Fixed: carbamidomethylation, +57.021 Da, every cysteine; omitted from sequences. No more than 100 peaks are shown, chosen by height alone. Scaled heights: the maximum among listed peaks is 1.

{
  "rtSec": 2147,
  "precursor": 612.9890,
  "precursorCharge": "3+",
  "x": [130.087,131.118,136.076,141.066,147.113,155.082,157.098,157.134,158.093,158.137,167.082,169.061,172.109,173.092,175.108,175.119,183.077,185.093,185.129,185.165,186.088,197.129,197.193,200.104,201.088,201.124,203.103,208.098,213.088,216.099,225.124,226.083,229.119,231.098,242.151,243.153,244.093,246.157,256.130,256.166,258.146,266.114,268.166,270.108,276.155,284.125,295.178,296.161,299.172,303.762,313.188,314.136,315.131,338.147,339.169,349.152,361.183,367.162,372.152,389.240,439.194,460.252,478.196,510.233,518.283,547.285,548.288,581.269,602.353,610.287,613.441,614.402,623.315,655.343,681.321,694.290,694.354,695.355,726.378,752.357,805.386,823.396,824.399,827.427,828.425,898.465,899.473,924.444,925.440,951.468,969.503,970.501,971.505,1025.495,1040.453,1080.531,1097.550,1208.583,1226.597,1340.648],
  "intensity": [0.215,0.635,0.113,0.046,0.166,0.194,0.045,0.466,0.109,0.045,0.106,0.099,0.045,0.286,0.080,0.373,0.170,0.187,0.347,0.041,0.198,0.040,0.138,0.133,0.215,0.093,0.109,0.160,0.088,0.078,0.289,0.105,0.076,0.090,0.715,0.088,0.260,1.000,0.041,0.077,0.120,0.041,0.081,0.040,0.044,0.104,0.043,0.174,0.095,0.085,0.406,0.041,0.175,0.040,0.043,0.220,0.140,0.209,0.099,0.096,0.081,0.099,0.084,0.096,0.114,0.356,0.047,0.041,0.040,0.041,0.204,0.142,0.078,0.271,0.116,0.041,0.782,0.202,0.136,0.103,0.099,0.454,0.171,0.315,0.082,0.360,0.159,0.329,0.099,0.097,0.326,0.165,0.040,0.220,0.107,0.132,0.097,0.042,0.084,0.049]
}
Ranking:
#1 LQALANEQAATAHELEK (prob. 0.99)
Mods: none | Chemical formula: C78H129N23O28 | Matched intensity: 31% | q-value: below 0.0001 | Neutral mass: 1835.945 Da
Peak identities: 147.113 (y1); 276.155 (y2); 389.240 (y3); 518.283 (y4); 655.343 (y5); 726.378 (y6); 827.427 (y7); 898.465 (y8); 969.503 (y9); 1226.597 (y11); 1340.648 (y12); 242.151 (b2); 313.188 (b3); 130.087 (y1-NH3); 258.146 (y2-H2O); 1080.531 (y10-NH3); 1208.583 (y11-H2O); 225.124 (b2-NH3); 295.178 (b3-H2O); 296.161 (b3-NH3); 256.166 (int. ALA); 299.172 (int. LAN); 315.131 (int. ANE); 338.147 (int. AHE); 372.152 (int. NEQ); 439.194 (int. TAHE); 243.153 (b2 13C); 828.425 (y7 13C); 899.473 (y8 13C); 970.501 (y9 13C); 971.505 (y9 13C2)
Probably co-isolated: EATTEFSVDAR (2+, m/z 613.29): 175.119 (y1); 201.088 (b2); 246.157 (y2); 361.183 (y3); 460.252 (y4); 547.285 (y5); 694.354 (y6); 823.396 (y7); 924.444 (y8); 1025.495 (y9)

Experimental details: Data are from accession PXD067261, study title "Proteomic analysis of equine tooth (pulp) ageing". Species of origin: Equus caballus. Sample details: material: dental pulp of cheek tooth; extract: guanidine hydrochloride extract. The enzyme used for digestion was trypsin. The data come from Q Exactive HF.